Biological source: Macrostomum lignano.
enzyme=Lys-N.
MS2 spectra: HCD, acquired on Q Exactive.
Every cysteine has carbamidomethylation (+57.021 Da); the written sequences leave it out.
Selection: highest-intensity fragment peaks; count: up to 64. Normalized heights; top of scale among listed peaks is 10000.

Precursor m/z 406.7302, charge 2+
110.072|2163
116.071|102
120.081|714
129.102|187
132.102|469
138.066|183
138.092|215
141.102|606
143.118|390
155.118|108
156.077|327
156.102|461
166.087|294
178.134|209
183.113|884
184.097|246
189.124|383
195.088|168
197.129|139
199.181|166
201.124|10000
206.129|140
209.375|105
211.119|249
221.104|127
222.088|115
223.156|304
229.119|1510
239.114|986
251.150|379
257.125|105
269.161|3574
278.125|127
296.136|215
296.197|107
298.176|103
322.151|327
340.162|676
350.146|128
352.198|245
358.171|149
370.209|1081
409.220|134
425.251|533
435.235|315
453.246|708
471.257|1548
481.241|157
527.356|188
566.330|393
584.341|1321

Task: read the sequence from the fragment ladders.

The precursor ion at m/z 406.7302 carries charge 2+, so its neutral mass is 811.446 Da.

y ladder, starting at 19.018 for water plus a proton, read from the C-terminus:
y1 132.102: +113.084 = L/I
y2 269.161: +137.059 = H
y3 370.209: +101.048 = T
y4 471.257: +101.048 = T
y5 584.341: +113.084 = L/I
End of the y ladder to MH+: 228.11 = a gap, perhaps D + L/I, or E + V, or M + P

What the steps support is [228.11]LTTHL; they leave the rest open. Leu and Ile weigh the same, so both are written L.

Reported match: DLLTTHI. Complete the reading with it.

228.11 Da is DL, whose residues add up to 228.111.
Peptide mass: 811.444 Da (calculated).

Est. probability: 0.99
Assignments:
110.072 imm(H)
132.102 y1
201.124 a2
211.119 int(TH-CO)
221.104 int(TH-H2O)
229.119 b2
239.114 int(TH)
251.150 y2-H2O
269.161 y2
322.151 int(TTH-H2O)
340.162 int(TTH)
352.198 y3-H2O
370.209 y3
453.246 y4-H2O
471.257 y4
566.330 y5-H2O
584.341 y5